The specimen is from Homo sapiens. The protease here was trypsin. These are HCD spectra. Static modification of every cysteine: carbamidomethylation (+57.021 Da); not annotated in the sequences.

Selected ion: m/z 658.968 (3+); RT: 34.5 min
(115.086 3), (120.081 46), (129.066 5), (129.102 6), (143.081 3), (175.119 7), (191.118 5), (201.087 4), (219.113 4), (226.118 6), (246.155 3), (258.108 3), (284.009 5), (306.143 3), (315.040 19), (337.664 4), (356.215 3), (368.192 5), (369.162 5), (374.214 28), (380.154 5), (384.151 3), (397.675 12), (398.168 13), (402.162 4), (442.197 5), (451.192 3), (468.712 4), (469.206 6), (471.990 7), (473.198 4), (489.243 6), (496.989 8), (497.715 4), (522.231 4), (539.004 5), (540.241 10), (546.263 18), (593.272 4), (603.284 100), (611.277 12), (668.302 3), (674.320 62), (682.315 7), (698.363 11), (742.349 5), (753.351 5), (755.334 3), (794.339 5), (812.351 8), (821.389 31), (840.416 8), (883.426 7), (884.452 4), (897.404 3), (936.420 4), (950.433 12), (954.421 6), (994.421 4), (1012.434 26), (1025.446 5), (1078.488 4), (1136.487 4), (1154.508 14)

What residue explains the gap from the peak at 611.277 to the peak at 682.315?
Subtraction gives 71.038, which matches the residue mass of alanine (A) (71.037).

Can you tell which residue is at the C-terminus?
That is arginine (R).

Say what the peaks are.
603.284 is y7, 674.320 is y8, 120.081 is Imm-F, 821.389 is y9, 374.214 is y4, 546.263 is y6, 1154.508 is b15, 398.168 is internal PGAGD, 611.277 is b8, 950.433 is y10, 540.241 is b7, 682.315 is b9, 175.119 is y1, 469.206 is internal PGAGDA, 489.243 is y5, 226.118 is internal APG, 954.421 is b13, 368.192 is b5, 191.118 is internal FA-CO, 753.351 is b10, 129.066 is internal GA, 1078.488 is y12, 219.113 is internal FA, 201.087 is internal AE, 593.272 is b8-H2O, 522.231 is b7-H2O, 337.664 is y8(2+), 936.420 is b13-H2O, 1136.487 is b15-H2O, 143.081 is b2, 115.086 is a2, 258.108 is internal DAA, 897.404 is b12, 246.155 is y2

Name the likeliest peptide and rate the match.
- AAPGAGDAAAGSGAEFAGGDGAAR [99%]

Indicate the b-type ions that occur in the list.
b2, b5, b7, b8, b9, b10, b12, b13 and b15.

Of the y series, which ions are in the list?
y1, y2, y4, y5, y6, y7, y8, y9, y10 and y12.